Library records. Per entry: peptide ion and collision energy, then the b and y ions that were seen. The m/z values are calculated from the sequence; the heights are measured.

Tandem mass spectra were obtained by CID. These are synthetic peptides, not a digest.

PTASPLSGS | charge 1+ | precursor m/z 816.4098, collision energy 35
250.103: 1 [y3]
270.145: 2 [b3]
357.177: 10 [b4]
363.187: 2 [y4]
454.230: 5 [b5]
460.240: 100 [y5]
547.272: 26 [y6]
567.314: 24 [b6]
618.309: 16 [y7]
654.346: 29 [b7]
711.367: 19 [b8]
719.357: 2 [y8]

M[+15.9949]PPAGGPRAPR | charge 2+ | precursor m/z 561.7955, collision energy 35
175.119: 10 [y1]
245.095: 7 [b2]
272.172: 29 [y2]
298.685: 1 [y5++]
327.196: 1 [y6++]
342.148: 5 [b3]
343.209: 34 [y3]
355.706: 2 [y7++]
390.695: 2 [b8++]
413.185: 12 [b4]
426.213: 3 [b9++]
439.751: 100 [y9++]
470.207: 6 [b5]
474.740: 12 [b10++]
488.278: 48 [y10++]
499.310: 4 [y4]
527.228: 6 [b6]
596.363: 6 [y5]
624.281: 4 [b7]
653.384: 5 [y6]
710.406: 11 [y7]
780.382: 21 [b8]
781.443: 17 [y8]
851.419: 21 [b9]
878.495: 27 [y9]
948.472: 17 [b10]
975.548: 2 [y10]

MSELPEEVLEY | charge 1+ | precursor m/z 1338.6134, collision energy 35
424.208: 1 [y3]
461.206: 1 [b4]
523.276: 1 [y4]
558.259: 2 [b5]
652.319: 1 [y5]
687.302: 3 [b6]
781.361: 1 [y6]
816.344: 10 [b7]
878.414: 46 [y7]
915.413: 44 [b8]
991.498: 11 [y8]
1028.497: 42 [b9]
1120.541: 3 [y9]
1157.539: 100 [b10]
1207.573: 2 [y10]

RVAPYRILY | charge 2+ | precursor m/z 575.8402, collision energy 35
182.081: 8 [y1]
256.177: 5 [b2]
295.165: 15 [y2]
327.214: 30 [b3]
372.219: 100 [b6++]
412.737: 6 [y6++]
424.267: 5 [b4]
428.761: 46 [b7++]
448.255: 1 [y7++]
485.303: 88 [b8++]
497.790: 1 [y8++]
564.350: 3 [y4]
587.330: 18 [b5]
727.414: 17 [y5]
743.431: 3 [b6]
824.466: 36 [y6]
856.515: 1 [b7]
895.504: 49 [y7]
969.599: 1 [b8]
994.572: 55 [y8]

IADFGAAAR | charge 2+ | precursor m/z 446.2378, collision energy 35
175.119: 26 [y1]
185.128: 37 [b2]
246.156: 15 [y2]
300.155: 29 [b3]
317.193: 13 [y3]
354.177: 1 [y7++]
388.230: 16 [y4]
389.696: 26 [y8++]
504.245: 4 [b5]
575.282: 14 [b6]
592.320: 30 [y6]
646.320: 8 [b7]
707.347: 100 [y7]
717.357: 6 [b8]
778.384: 26 [y8]

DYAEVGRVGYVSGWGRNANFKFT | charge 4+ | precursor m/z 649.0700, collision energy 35
198.118: 1 [y3++]
267.134: 18 [y2]
279.098: 15 [b2]
333.179: 1 [y8+++]
350.135: 11 [b3]
352.186: 1 [y9+++]
364.192: 3 [y6++]
395.229: 15 [y3]
396.188: 10 [b7++]
414.212: 3 [y10+++]
421.214: 3 [y7++]
433.219: 3 [y11+++]
445.722: 3 [b8++]
462.230: 11 [y12+++]
474.233: 10 [b9++]
479.177: 13 [b4]
495.253: 8 [y13+++]
499.264: 4 [y8++]
527.775: 19 [y9++]
542.297: 17 [y4]
549.607: 7 [y14+++]
555.764: 31 [b10++]
568.615: 7 [y15+++]
578.246: 21 [b5]
601.637: 9 [y16+++]
605.299: 31 [b11++]
620.815: 45 [y10++]
648.815: 1 [b12++]
649.325: 1 [y11++]
656.340: 3 [y5]
677.325: 11 [b13++]
684.661: 10 [b19+++]
692.841: 100 [y12++]
705.701: 87 [y19+++]
727.377: 16 [y6]
733.684: 5 [b20+++]
748.715: 40 [y20+++]
770.365: 19 [b14++]
776.382: 6 [b21+++]
791.368: 16 [b7]
823.907: 22 [y14++]
825.405: 46 [b22+++]
841.420: 15 [y7]
852.418: 16 [y15++]
876.926: 5 [b16++]
890.437: 5 [b8]
901.952: 6 [y16++]
933.948: 2 [b17++]
947.458: 6 [b9]
969.466: 3 [b18++]
997.521: 1 [y8]
1008.514: 2 [y18++]
1026.488: 3 [b19++]
1054.543: 2 [y9]
1110.521: 8 [b10]
1122.569: 1 [y20++]
1164.069: 1 [b21++]
1209.590: 1 [b11]
1237.604: 1 [b22++]
1296.622: 1 [b12]
1297.644: 1 [y11]
1353.643: 1 [b13]

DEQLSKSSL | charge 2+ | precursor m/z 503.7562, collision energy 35
219.134: 11 [y2]
245.077: 19 [b2]
261.150: 1 [y5++]
306.166: 13 [y3]
351.177: 1 [b6++]
373.135: 55 [b3]
381.721: 24 [y7++]
394.693: 1 [b7++]
434.261: 20 [y4]
438.209: 8 [b8++]
446.243: 2 [y8++]
486.219: 100 [b4]
521.293: 63 [y5]
573.251: 19 [b5]
634.377: 47 [y6]
701.346: 16 [b6]
762.436: 23 [y7]
788.378: 18 [b7]
875.411: 31 [b8]